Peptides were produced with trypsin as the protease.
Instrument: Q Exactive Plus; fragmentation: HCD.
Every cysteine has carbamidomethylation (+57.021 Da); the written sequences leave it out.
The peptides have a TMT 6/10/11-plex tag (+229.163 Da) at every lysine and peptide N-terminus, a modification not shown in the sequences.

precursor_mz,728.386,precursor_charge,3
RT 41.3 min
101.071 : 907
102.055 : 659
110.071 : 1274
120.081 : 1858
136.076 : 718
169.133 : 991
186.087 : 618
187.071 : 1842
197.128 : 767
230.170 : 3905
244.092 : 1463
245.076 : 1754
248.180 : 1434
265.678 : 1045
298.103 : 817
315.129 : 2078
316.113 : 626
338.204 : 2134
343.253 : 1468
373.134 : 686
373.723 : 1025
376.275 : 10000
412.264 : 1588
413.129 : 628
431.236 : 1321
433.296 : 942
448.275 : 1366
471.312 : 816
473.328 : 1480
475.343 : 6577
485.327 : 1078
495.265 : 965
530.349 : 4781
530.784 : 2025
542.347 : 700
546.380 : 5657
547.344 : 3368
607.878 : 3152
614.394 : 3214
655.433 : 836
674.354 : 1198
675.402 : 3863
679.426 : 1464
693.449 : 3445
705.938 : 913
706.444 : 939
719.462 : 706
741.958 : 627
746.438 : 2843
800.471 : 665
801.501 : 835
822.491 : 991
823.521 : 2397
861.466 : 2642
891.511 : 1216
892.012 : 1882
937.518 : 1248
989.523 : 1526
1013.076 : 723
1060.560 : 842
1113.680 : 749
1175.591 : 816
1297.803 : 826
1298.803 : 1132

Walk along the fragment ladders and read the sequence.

The precursor's neutral mass is 2182.136 Da, given m/z 728.386 and charge 3+.

In the y series, reading runs from the C-terminus and begins at water plus a proton (19.018):
y1 376.275: +357.257 = K(+229.16)
y2 475.343: +99.068 = V
y3 546.380: +71.037 = A
y4 693.449: +147.069 = F
y5 822.491: +129.042 = E
y6 937.518: +115.027 = D
Subtract the last y ion from the whole peptide (MH+): 1245.63 = residues not identified by this step

Reading the b ions from the N-terminus, with a proton (1.007) as the start:
b2 448.275: +447.268 = a gap that may be A + F, after taking off the terminal +229.16 (this step gives no order)
b3 547.344: +99.069 = V
b4 675.402: +128.058 = Q
b5 746.438: +71.036 = A
b6 861.466: +115.028 = D
b7 989.523: +128.057 = Q
b8 1060.560: +71.037 = A
b9 1175.591: +115.031 = D

Given the precursor mass, the b ion at 1175.591 and the y ion at 937.518 break bonds that are 71.04 apart: A

Putting the steps together: (447.268 Da)VQADQADADEFAVK. This is not a full sequence.

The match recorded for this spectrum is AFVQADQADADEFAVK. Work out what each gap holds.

447.268: (tmt)-AF, 447.268 by calculation
Its calculated mass is 2182.131 Da, and the precursor gives 2182.136.

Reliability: 0.99
Annotated peaks: 376.28: y1 | 475.34: y2 | 546.38: y3 | 230.17: tag ion | 675.40: b4 | 693.45: y4 | 547.34: b3 | 746.44: b5 | 861.47: b6 | 315.13: internal QAD | 120.08: Imm-F | 187.07: internal AD | 245.08: internal DE | 989.52: b7 | 244.09: internal DQ | 448.28: b2 | 937.52: y6 | 822.49: y5 | 101.07: Imm-Q | 1060.56: b8 | 298.10: internal ADE-18 | 1175.59: b9 | 373.13: internal ADAD | 102.06: Imm-E | 316.11: internal ADE